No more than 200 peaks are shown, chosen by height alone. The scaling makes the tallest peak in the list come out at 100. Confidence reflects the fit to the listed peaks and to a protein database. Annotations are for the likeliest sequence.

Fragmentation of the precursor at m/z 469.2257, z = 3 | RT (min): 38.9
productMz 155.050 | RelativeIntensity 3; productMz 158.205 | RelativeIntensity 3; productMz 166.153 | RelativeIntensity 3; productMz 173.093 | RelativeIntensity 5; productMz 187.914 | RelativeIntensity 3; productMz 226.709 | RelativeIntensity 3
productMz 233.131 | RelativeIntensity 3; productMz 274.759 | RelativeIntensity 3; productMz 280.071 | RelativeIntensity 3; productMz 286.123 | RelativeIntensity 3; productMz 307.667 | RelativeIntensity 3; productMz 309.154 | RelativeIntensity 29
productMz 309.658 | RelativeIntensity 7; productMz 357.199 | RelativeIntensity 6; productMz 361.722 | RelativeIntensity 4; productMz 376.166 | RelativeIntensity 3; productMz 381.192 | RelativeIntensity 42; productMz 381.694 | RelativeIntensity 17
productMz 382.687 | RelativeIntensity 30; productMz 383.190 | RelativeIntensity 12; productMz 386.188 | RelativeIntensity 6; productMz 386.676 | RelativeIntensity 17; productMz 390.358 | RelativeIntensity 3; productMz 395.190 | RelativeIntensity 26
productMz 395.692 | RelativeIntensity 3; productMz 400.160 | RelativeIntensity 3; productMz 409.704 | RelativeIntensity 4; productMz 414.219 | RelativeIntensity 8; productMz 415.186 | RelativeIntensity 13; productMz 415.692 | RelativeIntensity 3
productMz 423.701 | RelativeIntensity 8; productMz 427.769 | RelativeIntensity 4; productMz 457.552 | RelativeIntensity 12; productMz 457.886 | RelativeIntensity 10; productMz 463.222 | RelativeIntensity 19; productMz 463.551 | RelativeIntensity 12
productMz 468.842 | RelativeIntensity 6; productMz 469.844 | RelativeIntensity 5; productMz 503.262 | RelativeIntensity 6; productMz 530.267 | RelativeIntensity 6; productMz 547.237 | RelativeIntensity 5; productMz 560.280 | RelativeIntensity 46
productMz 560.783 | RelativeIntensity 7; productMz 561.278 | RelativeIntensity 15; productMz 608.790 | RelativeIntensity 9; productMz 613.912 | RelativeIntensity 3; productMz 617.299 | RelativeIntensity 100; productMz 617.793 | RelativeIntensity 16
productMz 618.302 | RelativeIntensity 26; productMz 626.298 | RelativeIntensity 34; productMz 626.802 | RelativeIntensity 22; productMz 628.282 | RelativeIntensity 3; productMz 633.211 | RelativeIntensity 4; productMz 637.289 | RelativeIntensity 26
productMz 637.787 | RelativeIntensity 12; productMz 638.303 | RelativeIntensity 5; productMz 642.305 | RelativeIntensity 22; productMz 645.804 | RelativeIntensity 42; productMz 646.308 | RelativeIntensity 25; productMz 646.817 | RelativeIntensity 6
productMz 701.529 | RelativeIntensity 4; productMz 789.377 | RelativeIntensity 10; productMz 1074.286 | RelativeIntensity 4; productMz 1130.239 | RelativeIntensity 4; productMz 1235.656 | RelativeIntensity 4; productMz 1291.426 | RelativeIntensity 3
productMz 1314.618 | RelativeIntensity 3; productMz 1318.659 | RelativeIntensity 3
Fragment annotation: 173.093 [y2] | 286.123 [b3] | 309.154 [y7++] | 309.658 [y7++ M+1] | 357.199 [int(PMK)] | 382.687 [y8++] | 383.190 [y8++ M+1] | 386.188 [b8-H2O++] | 386.676 [b8-NH3++] | 395.190 [b8++] | 395.692 [b8++ M+1] | 414.219 [b4] | 415.186 [b9-NH3++] | 423.701 [b9++] | 463.222 [prec-H2O+++] | 503.262 [y5] | 530.267 [b11++] | 560.280 [y6] | 561.278 [y6 M+1] | 608.790 [b13-NH3++] | 617.299 [y7] | 617.793 [y13-NH3++] | 618.302 [y7 M+1] | 626.298 [y13++] | 626.802 [y13++ M+1] | 637.289 [b14-NH3++] | 637.787 [b14-NH3++ M+1] | 642.305 [b7] | 645.804 [b14++] | 646.308 [b14++ M+1] | 789.377 [b8]
Best candidate: GPMKGGNFGGRSSGP (99%)
Matched intensity: 74%; Bond coverage: 10 of 14; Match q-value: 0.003; Stretches of unproven order: G1-P2, G5-N7

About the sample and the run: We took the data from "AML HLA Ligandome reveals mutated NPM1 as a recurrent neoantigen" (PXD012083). Organism(s): Homo sapiens. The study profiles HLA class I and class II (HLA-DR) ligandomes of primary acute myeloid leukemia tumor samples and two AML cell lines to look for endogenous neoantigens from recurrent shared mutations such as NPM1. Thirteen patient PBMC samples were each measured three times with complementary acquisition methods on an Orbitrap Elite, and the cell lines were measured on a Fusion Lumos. Conditions of this sample: material: peripheral blood mononuclear cells; clinical group: acute myeloid leukemia; extract: HLA-bound peptides (immunoprecipitation). Proteolytic digestion was not part of the sample preparation. How were the ions fragmented? By CID.